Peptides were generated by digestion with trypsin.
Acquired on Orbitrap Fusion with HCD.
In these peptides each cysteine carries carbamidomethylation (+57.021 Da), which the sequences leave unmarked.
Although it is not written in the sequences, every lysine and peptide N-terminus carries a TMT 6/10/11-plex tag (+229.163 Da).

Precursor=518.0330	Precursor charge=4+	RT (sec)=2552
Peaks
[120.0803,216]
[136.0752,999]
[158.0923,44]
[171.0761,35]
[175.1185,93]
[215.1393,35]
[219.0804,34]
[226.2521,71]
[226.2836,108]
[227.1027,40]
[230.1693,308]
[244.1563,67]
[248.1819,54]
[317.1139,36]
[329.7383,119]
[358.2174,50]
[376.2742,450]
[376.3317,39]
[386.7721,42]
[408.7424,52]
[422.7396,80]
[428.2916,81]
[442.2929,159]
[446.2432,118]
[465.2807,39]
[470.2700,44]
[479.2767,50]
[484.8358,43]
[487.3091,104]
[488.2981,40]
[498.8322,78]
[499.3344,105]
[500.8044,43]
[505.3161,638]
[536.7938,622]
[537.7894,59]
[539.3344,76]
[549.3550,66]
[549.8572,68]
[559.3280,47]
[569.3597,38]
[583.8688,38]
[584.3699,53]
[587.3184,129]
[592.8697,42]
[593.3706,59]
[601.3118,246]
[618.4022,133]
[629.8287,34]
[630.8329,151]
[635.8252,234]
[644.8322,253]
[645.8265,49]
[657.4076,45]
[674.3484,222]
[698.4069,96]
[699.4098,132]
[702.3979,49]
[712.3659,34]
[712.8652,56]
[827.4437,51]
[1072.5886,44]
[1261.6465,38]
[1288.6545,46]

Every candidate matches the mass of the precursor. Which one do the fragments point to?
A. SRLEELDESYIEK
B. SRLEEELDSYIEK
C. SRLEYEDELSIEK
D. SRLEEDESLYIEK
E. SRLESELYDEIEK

(A)
Matches among the b and y ions: 11 for A, 8 for B, 4 for C, 7 for D and 4 for E.

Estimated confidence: secure
Peak labels: 376.2742 -> y(1) | 505.3161 -> y(2) | 618.4022 -> y(3) | 358.2174 -> b(4)++ | 422.7396 -> b(5)++ | 479.2767 -> b(6)++ | 1072.5886 -> b(7) | 536.7938 -> b(7)++ | 601.3118 -> b(8)++ | 1288.6545 -> b(9) | 644.8322 -> b(9)++ | 487.3091 -> y(2)-H2O | 244.1563 -> y(2)-H2O++ | 569.3597 -> b(3)-NH3 | 698.4069 -> b(4)-NH3 | 827.4437 -> b(5)-NH3 | 470.2700 -> b(6)-H2O++ | 635.8252 -> b(9)-H2O++ | 136.0752 -> imm. Y | 230.1693 -> cleaved tag